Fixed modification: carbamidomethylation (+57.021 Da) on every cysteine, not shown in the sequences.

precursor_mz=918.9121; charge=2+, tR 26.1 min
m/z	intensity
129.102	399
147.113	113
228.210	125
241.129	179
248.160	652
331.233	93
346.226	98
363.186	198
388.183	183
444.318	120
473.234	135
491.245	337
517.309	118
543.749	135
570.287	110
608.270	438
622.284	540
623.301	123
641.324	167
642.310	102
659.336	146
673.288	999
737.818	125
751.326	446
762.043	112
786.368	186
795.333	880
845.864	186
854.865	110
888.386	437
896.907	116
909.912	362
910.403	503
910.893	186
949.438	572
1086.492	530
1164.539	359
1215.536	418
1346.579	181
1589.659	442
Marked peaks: 147.113 -> y1 | 248.160 -> y2 | 363.186 -> y3 | 491.245 -> y4 | 622.284 -> y5 | 751.326 -> y6 | 888.386 -> y7 | 1164.539 -> y9 | 673.288 -> b6 | 786.368 -> b7 | 949.438 -> b8 | 1086.492 -> b9 | 543.749 -> b9^2 | 1215.536 -> b10 | 608.270 -> b10^2 | 1346.579 -> b11 | 737.818 -> b12^2 | 1589.659 -> b13 | 795.333 -> b13^2 | 845.864 -> b14^2 | 129.102 -> y1-H2O | 473.234 -> y4-H2O | 241.129 -> b2-NH3 | 909.912 -> precursor-H2O^2 | 910.403 -> precursor-NH3^2
Best match: TREGNDLYHEMQDTK
Estimated confidence: 99%
Modified residues: none
Formula: C75H117N23O29S
Theoretical neutral mass: 1835.8108 Da
Mass error: -0.6 ppm
Backbone bonds with an ion: 9 of 14
Protein's organism: Myxococcus xanthus
Observed mass: 1835.810 Da
Order not shown by the fragments: T1-D6

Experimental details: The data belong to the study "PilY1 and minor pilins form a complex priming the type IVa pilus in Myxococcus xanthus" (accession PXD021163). Sample: Myxococcus xanthus DK 1622. Sample conditions: strain: DK1622 derivative. Digestion was done with trypsin. For these measurements the instrument was Q Exactive.